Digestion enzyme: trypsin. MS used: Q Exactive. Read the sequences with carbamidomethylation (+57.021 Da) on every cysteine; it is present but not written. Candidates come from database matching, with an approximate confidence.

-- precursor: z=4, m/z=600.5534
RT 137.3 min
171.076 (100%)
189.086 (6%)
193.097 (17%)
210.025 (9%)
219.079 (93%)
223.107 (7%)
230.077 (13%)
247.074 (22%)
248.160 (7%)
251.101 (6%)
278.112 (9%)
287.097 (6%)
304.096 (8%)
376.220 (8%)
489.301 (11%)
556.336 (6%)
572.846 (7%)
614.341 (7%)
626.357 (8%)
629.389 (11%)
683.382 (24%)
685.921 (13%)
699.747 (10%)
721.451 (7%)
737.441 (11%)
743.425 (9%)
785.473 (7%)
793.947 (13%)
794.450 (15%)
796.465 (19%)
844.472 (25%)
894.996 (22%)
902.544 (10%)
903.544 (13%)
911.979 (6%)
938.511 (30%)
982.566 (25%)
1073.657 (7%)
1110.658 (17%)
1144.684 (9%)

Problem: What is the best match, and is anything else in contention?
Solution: DMGGYSTTTDFIKSVIGHLQTK (high)

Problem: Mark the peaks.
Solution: internal-ST-H2O = 171.076, internal-ST = 189.086, a2 = 219.079, internal-YS-CO = 223.107, b2 = 247.074, y2 = 248.160, internal-YS = 251.101, internal-GGY = 278.112, b3 = 304.096, y3 = 376.220, y4 = 489.301, y5 = 626.357, y6 = 683.382, y13 2+ = 743.425, y14 2+ = 793.947, y14 2+ 13C = 794.450, y7 = 796.465, y15 2+ = 844.472, y16 2+ = 894.996, y17 2+ = 938.511, y9 = 982.566, y10 = 1110.658